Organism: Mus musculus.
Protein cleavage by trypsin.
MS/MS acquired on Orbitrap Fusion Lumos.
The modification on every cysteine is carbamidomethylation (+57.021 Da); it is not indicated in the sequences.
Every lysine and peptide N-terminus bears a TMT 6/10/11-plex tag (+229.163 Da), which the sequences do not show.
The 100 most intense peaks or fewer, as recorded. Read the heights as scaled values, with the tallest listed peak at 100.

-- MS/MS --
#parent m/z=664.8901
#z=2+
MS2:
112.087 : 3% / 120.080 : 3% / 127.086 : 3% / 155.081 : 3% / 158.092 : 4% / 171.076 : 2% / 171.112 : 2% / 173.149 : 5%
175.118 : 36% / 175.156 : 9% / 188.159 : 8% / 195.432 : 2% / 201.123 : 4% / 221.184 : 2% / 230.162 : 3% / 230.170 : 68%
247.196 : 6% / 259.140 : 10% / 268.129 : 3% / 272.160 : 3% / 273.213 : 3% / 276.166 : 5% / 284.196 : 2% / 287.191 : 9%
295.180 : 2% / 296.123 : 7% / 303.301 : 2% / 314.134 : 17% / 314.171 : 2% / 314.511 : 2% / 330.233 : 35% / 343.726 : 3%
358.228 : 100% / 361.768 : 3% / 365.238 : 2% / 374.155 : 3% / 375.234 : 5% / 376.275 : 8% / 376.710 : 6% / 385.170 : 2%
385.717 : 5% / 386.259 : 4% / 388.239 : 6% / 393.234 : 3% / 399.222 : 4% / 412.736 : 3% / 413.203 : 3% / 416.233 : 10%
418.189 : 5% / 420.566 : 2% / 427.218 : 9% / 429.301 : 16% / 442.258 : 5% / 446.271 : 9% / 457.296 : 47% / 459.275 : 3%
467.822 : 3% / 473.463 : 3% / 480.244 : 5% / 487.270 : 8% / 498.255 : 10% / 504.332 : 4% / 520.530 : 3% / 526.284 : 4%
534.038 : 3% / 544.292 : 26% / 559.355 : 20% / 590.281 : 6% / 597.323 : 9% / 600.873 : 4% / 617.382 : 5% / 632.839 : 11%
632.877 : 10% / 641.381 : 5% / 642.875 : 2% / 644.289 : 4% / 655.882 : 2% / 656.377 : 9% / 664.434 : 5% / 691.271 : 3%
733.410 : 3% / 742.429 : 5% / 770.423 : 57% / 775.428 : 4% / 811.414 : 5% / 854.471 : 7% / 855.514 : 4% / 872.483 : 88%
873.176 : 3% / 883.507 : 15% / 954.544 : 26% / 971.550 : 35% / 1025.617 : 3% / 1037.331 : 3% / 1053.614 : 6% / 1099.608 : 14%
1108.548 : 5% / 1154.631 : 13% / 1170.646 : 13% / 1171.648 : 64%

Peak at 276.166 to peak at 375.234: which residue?
Difference 99.068, in line with valine (V) (residue mass 99.068).

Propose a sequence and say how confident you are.
QVPSQ[Deamidated]IAVTR 0.99

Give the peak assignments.
175.118	y1 +R
276.166	y2 +T
375.234	y3 +V
446.271	y4 +A
559.355	y5 +I
775.428	y7 +SQ[Deamidated]
872.483	y8 +P
971.550	y9 +V
358.228	b1 +Q
457.296	b2 +V
641.381	b4 +PS
770.423	b5 +Q[Deamidated]
883.507	b6 +I
954.544	b7 +A
1053.614	b8 +V
158.092	y1-NH3
259.140	y2-NH3
854.471	y8-H2O
330.233	a1
429.301	a2
742.429	a5
855.514	a6
1025.617	a8
655.882	prec-H2O++
656.377	prec-NH3++
171.112	internal-AV
201.123	internal-VT
272.160	internal-AVT
284.196	internal-IAV
296.123	internal-PSQ[Deamidated]-H2O
314.134	internal-PSQ[Deamidated]
314.171	internal-Q[Deamidated]IA
413.203	internal-VPSQ[Deamidated]
427.218	internal-PSQ[Deamidated]I
498.255	internal-PSQ[Deamidated]IA
597.323	internal-PSQ[Deamidated]IAV
112.087	imm R-NH3
230.170	whole tag

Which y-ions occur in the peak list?
y1, y2, y3, y4, y5, y7, y8 and y9.